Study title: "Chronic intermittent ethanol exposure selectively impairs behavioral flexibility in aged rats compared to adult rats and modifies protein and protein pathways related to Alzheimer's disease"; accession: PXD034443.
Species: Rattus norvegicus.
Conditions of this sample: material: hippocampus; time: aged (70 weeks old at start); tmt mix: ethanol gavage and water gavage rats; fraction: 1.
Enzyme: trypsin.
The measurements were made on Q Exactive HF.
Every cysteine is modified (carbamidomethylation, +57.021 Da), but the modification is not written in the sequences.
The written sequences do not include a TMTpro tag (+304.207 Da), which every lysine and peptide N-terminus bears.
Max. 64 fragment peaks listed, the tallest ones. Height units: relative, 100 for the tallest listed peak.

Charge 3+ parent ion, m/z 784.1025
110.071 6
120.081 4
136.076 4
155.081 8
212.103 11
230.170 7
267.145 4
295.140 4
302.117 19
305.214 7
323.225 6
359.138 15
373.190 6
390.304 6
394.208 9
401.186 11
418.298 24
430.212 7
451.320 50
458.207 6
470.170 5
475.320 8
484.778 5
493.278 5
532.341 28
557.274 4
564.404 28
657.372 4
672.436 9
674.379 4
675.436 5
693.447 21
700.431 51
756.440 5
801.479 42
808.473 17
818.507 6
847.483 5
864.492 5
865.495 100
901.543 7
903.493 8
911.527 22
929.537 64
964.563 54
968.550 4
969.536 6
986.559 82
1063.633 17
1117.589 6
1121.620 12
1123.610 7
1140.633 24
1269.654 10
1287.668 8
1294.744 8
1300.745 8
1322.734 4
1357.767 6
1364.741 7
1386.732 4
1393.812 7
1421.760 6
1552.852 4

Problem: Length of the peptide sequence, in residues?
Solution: 18 residues long.

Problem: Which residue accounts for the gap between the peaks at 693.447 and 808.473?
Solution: With a residue mass of 115.027, aspartate (D) matches the gap of 115.026.

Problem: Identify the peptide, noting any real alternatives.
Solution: IGGPATQGPGM(+15.99)VVGDELK
How sure: strong, 95%

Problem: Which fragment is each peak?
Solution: int. GP (155.08), int. GGP (212.10), int. PGM(+15.99) (302.12), tag ion (305.21), int. GPGM(+15.99) (359.14), a1 (390.30), int. PGM(+15.99)V (401.19), b1 (418.30), y1 (451.32), b2 (475.32), b3 (532.34), int. PGM(+15.99)VVG (557.27), y2 (564.40), a5 (672.44), y3-H2O (675.44), y3 (693.45), b5 (700.43), b6 (801.48), y4 (808.47), y5-H2O (847.48), y5 (865.50), a7 (901.54), b7-H2O (911.53), b7 (929.54), y6 (964.56), b8-H2O (968.55), b8-NH3 (969.54), b8 (986.56), y7 (1063.63), b10-NH3 (1123.61), b10 (1140.63), b11-H2O (1269.65), b11 (1287.67), y10-CH4SO (1300.75), b12-CH4SO (1322.73), y11-CH4SO (1357.77), y10 (1364.74), b12 (1386.73), y11 (1421.76)

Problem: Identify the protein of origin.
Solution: Protein transport protein SEC23 (Sec23a, F7F6X6), residues 290 to 307.

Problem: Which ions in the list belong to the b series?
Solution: b1, b2, b3, b5, b6, b7, b8, b10, b11 and b12.

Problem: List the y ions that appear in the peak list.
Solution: y1, y2, y3, y4, y5, y6, y7, y10 and y11.